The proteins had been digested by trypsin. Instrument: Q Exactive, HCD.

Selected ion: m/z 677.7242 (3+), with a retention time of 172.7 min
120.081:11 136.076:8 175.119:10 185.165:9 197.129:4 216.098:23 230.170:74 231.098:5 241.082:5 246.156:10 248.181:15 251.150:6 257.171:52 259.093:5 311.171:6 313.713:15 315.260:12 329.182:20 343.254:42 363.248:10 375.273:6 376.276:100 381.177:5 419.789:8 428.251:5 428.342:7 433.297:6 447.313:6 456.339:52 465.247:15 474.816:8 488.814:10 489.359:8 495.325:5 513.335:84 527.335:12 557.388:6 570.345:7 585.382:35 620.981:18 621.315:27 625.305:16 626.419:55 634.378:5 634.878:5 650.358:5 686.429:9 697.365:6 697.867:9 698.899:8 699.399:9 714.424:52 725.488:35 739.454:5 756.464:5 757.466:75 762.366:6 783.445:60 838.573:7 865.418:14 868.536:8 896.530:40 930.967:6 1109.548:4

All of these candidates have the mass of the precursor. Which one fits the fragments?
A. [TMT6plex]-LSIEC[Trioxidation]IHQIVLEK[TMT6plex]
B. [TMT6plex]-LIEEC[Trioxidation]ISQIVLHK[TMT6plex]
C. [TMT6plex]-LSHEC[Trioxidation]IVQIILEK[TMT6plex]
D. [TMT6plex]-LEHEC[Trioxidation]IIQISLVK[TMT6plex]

Option B, [TMT6plex]-LIEEC[Trioxidation]ISQIVLHK[TMT6plex]. Matches (b and y ions) = 2 for A, 15 for B, 2 for C and 2 for D.

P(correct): 90%
Peaks accounted for:
216.098,internal SQ
230.170,intact tag
231.098,internal EE-CO
241.082,internal EE-H2O
251.150,internal LH
257.171,y2++
259.093,internal EE
311.171,internal ISQ-H2O
313.713,y3++
315.260,a1
329.182,internal ISQ
343.254,b1
363.248,y4++
376.276,y1
419.789,y5++
428.251,internal SQIV
428.342,a2
456.339,b2
495.325,y2-H2O
513.335,y2
527.335,y7++
557.388,a3
585.382,b3
626.419,y3
686.429,a4
714.424,b4
725.488,y4
838.573,y5
865.418,b5